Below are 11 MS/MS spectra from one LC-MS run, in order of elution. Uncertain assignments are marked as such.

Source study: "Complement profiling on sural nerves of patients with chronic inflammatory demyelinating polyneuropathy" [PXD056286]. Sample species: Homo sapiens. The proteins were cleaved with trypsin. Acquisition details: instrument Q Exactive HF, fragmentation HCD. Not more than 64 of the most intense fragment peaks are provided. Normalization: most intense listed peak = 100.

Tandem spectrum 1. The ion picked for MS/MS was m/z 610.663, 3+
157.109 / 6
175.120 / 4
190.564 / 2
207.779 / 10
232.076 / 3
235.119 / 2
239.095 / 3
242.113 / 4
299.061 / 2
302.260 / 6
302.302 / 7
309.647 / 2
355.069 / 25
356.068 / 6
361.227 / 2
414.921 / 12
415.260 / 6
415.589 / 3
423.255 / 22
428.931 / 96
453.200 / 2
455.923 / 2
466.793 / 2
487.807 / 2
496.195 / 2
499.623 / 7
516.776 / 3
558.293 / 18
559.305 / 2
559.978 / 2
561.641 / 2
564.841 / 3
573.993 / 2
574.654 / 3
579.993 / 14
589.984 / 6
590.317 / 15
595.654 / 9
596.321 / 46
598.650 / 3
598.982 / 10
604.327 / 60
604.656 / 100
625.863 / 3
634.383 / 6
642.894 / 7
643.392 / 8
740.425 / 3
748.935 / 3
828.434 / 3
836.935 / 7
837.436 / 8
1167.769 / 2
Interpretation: AC(+57.02)TPDGPRPRPRPVPR selected as M+1, probability 0.75
What each peak is:
ion	m/z
y1+	175.120
y6++	361.227
y8++	487.807
y11++	642.894
y13++	748.935
y13+++	499.623
b2+	232.076
y1-H2O+	157.109
y11-NH3++	634.383
y13-NH3++	740.425
prec-H2O+++	604.327
prec-NH3+++	604.656
y11++ 13C	643.392

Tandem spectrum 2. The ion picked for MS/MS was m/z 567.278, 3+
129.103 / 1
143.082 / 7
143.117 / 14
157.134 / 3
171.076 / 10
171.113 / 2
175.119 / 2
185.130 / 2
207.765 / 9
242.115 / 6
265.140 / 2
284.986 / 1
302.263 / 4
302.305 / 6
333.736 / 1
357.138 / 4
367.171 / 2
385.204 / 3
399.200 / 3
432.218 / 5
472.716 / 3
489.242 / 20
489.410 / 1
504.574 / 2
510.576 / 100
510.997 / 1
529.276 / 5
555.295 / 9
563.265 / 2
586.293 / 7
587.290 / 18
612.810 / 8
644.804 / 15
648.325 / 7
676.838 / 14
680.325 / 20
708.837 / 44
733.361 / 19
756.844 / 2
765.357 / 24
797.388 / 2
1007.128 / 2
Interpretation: GLP(+15.99)GADGRAGVM(+15.99)GPP(+15.99)GSR, probability 0.75
What each peak is:
ion	m/z
y1+	175.119
y4+	432.218
y5+	529.276
y5++	265.140
y6+	586.293
y7++	367.171
y12++	587.290
y13++	644.804
y14++	680.325
y15++	708.837
y16++	765.357
y16+++	510.576
b2+	171.113
y12-CH4SO++	555.295
y13-CH4SO++	612.810
y14-CH4SO++	648.325
y15-CH4SO++	676.838
y16-CH4SO++	733.361
y16-NH3++	756.844
a2+	143.117
internal-P(+15.99)GA	242.115
internal-P(+15.99)GAD	357.138

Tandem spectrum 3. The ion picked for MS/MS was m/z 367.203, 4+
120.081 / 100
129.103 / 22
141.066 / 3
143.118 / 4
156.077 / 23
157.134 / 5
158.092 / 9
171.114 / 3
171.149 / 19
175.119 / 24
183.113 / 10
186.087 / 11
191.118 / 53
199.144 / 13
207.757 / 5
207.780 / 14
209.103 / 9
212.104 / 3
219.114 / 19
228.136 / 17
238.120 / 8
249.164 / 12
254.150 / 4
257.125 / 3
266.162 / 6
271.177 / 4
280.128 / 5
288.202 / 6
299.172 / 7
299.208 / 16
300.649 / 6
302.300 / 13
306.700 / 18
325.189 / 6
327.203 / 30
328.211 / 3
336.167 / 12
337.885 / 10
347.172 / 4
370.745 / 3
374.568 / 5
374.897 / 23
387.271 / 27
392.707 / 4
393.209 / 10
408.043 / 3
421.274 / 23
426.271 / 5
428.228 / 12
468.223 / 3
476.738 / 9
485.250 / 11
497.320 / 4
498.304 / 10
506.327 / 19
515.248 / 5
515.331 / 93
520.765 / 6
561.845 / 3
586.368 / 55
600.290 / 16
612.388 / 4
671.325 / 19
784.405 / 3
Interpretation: VVAGVANALAH(+15.99)KYH, probability 0.65; VVAGVANALAHKYH(+15.99), probability 0.05
What each peak is, assuming the first:
ion	m/z
y1+	156.077
y4+	600.290
y4++	300.649
y5+	671.325
y5++	336.167
y6+	784.405
y6++	392.707
y7++	428.228
y8++	485.250
y9++	520.765
b2+	199.144
b4+	327.203
b5+	426.271
y8-NH3++	476.738
a2+	171.149
a4+	299.208
internal-VAG	228.136
internal-ANA	257.125
internal-NAL	299.172

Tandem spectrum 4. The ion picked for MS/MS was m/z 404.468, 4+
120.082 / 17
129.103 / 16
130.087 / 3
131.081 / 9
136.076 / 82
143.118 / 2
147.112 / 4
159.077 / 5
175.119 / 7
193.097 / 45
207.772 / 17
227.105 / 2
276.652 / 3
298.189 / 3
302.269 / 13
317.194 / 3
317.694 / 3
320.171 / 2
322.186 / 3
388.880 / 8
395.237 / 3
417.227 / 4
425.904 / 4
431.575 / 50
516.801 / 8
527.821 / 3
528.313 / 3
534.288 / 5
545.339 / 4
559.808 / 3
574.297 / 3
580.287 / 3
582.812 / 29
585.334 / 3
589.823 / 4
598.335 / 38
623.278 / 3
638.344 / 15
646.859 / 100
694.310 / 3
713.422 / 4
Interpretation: TGYPYRYPALREK selected as M+1, probability 0.99
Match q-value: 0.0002; Order taken from the database: T1-G2, R6-Y7, P8-A9, L10-E12
What each peak is:
ion	m/z
y1+	147.112
y4+	545.339
y6+	713.422
y8++	516.801
y9++	598.335
y10++	646.859
y10+++	431.575
b2+	159.077
y1-H2O+	129.103
y1-NH3+	130.087
y4-NH3+	528.313
y9-NH3++	589.823
y10-NH3++	638.344
a2+	131.081
internal-YR	320.171
internal-PYR	417.227
internal-YPYR	580.287
imm Y	136.076

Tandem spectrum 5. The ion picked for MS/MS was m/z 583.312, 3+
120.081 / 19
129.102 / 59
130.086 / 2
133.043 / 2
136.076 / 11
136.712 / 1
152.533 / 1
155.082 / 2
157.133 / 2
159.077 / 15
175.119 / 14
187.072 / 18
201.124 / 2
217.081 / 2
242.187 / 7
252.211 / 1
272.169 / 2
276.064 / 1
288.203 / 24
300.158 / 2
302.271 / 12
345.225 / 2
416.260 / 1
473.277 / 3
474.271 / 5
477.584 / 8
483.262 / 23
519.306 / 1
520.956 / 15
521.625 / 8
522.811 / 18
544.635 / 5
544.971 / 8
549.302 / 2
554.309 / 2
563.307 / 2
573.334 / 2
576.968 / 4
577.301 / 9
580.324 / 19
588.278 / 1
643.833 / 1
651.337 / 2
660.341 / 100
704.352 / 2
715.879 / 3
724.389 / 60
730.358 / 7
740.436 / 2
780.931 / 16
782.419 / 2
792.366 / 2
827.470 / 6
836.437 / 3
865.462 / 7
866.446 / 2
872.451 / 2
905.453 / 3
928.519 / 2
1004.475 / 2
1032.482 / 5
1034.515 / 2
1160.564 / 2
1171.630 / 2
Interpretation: DALKC(+57.02)DVTSALREIR selected as M+1, probability 0.99
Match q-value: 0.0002; Order taken from the database: T8-E13
What each peak is:
ion	m/z
y1+	175.119
y2+	288.203
y8++	473.277
y9++	522.811
y10++	580.324
y11++	660.341
y12++	724.389
y12+++	483.262
y13++	780.931
y13+++	520.956
y14+++	544.635
b2+	187.072
b3+	300.158
b5+	588.278
b13++	730.358
y6-NH3+	740.436
y7-NH3+	827.470
y8-NH3+	928.519
y11-H2O++	651.337
y12-NH3++	715.879
a2+	159.077
prec-H2O+++	576.968
prec-NH3+++	577.301
internal-VT	201.124
internal-LK	242.187
internal-C(+57.02)D	276.064
imm C(cam)	133.043
y14+++ 13C	544.971

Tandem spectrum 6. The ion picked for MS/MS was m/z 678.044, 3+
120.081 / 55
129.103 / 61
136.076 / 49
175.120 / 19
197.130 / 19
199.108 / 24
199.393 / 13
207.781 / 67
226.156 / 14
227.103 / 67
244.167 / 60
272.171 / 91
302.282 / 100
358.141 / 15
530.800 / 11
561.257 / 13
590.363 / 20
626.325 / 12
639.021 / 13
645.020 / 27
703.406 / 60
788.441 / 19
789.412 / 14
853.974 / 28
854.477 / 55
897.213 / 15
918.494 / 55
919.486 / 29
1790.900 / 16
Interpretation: VPEMAVPEVRLPEVELPK, probability 0.85
Order taken from the database: M4-V6, P7-E8, V9-L16, P17-K18
What each peak is:
ion	m/z
y2+	244.167
y10++	590.363
y12++	703.406
y15++	853.974
y16++	918.494
y17+++	645.020
b2+	197.130
y1-H2O+	129.103
y2-H2O+	226.156
internal-PEM	358.141
y15++ 13C	854.477

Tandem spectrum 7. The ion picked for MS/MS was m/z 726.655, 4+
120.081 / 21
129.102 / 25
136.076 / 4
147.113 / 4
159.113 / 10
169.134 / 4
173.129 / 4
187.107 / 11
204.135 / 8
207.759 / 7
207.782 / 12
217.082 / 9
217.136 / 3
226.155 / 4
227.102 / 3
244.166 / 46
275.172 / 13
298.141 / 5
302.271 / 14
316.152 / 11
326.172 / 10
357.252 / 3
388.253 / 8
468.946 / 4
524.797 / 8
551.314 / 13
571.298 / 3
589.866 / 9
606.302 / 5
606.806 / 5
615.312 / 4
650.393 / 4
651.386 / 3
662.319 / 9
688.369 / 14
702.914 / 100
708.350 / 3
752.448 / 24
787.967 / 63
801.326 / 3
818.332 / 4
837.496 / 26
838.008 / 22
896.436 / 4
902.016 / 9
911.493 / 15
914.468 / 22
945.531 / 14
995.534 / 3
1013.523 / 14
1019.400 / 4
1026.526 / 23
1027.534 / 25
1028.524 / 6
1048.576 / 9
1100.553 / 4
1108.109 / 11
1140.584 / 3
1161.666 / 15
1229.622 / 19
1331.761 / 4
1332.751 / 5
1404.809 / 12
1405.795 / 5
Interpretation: VSEMKLPEVSEVAVPEVRLPEVQLPK selected as M+1, probability 0.99
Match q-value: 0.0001; Order taken from the database: V1-S2, M4-L6, P7-E8, P15-E16, V17-Q23
What each peak is:
ion	m/z
y1+	147.113
y2+	244.166
y3+	357.252
y10++	589.866
y12+	1404.809
y12++	702.914
y12+++	468.946
y13++	752.448
y14++	787.967
y15++	837.496
y16++	902.016
y17++	945.531
y20++	1108.109
b2+	187.107
b3+	316.152
b6+	688.369
b8+	914.468
b9+	1013.523
b10+	1100.553
b11+	1229.622
b11++	615.312
y1-H2O+	129.102
y2-H2O+	226.155
b3-H2O+	298.141
b9-H2O+	995.534
b11-H2O++	606.302
b11-NH3++	606.806
a2+	159.113
internal-SE	217.082
internal-PE	227.102
internal-PEV	326.172

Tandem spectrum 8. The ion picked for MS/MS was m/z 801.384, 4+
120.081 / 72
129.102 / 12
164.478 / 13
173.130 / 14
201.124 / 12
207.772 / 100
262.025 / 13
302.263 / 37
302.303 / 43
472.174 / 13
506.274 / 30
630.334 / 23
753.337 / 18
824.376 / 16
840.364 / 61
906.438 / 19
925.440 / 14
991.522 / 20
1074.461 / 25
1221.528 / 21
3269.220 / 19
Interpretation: VSLSGSSDPHLC(+57.02)RDLVSGLFSFSSC(+57.02)PFSR selected as M+1, probability 0.60
What each peak is:
ion	m/z
y4+	506.274
y6+	753.337
y7+	840.364
y9+	1074.461
y10+	1221.528
b18-H2O++	925.440
internal-SL-CO	173.130
internal-SL	201.124
imm F	120.081

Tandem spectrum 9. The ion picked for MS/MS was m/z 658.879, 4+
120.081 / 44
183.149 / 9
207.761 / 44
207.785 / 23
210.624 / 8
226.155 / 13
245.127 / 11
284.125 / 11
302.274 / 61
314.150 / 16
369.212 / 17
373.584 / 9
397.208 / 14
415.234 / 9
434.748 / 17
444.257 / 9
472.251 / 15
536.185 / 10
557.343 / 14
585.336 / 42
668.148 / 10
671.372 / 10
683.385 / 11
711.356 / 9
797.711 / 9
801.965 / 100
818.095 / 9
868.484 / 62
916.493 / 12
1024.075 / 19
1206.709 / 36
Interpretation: IGFGPIPFSLPEGLPKIPSVSTHIK selected as M+1, probability 0.90
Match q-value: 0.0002; Order taken from the database: I1-P5, P7-S9, P11-L14, P15-I17, P18-V20, S21-K25
What each peak is:
ion	m/z
y8+	868.484
y8++	434.748
y11+	1206.709
y15++	801.965
b5+	472.251
b6+	585.336
b9+	916.493
b20++	1024.075
a5+	444.257
a6+	557.343
internal-PK	226.155
internal-PF	245.127
internal-PEG	284.125
internal-LPEG	397.208
internal-FGPI	415.234
imm F	120.081

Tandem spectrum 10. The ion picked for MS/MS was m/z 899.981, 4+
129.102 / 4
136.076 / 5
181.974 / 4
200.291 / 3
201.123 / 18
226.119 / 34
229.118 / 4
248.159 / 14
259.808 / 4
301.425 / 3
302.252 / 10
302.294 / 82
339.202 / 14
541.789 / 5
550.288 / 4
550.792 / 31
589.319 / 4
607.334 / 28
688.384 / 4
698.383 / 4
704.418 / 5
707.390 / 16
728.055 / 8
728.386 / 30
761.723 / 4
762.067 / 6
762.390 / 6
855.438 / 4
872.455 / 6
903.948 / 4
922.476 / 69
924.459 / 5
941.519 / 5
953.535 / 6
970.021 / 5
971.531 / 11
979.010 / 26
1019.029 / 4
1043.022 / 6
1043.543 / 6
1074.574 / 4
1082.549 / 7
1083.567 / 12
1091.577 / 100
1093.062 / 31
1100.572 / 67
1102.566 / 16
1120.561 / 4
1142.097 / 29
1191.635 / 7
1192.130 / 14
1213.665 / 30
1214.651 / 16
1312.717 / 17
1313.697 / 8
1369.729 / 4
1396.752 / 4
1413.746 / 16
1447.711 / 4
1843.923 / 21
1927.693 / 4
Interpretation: EVGFRVPSVEIVTPQLPAVEIEEGRLEMIETK selected as M+2, probability 0.90
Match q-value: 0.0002; Order taken from the database: E1-V2, G3-R5, P7-S8, P14-Q15, P17-E20, I21-E30, T31-K32
What each peak is:
ion	m/z
y2+	248.159
y16+	1843.923
y16++	922.476
y17++	979.010
y19++	1091.577
y19+++	728.055
y20++	1142.097
y20+++	761.723
y21++	1191.635
b2+	229.118
b5+	589.319
b6+	688.384
b8+	872.455
b9+	971.531
b10+	1100.572
b10++	550.792
b11+	1213.665
b11++	607.334
b12+	1312.717
b13+	1413.746
b13++	707.390
b20++	1074.574
y1-H2O+	129.102
y17-H2O++	970.021
b8-NH3+	855.438
b9-H2O+	953.535
b10-H2O+	1082.549
b10-NH3+	1083.567
b10-H2O++	541.789
b13-NH3+	1396.752
b13-H2O++	698.383
a2+	201.123
internal-PQ	226.119
internal-PQL	339.202
y19+++ 13C	728.386
y21++ 13C	1192.130

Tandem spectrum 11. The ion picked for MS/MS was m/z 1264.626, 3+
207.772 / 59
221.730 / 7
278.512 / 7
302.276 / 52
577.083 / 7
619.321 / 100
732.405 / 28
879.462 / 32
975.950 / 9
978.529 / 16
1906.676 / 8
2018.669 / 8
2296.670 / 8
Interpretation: SSIM(+15.99)AFAIGN(+0.98)KGADQAELEEIAFDSSLVFIPAEFR selected as M+1, probability 0.30; SSIM(+15.99)AFAIGNKGADQAELEEIAFDSSLVFIPAEFR selected as M+2, probability 0.20; SSIM(+15.99)AFAIGNKGADQ(+0.98)AELEEIAFDSSLVFIPAEFR selected as M+1, probability 0.10
What each peak is, assuming the first:
ion	m/z
y5+	619.321
y6+	732.405
y7+	879.462
y8+	978.529
b19++	975.950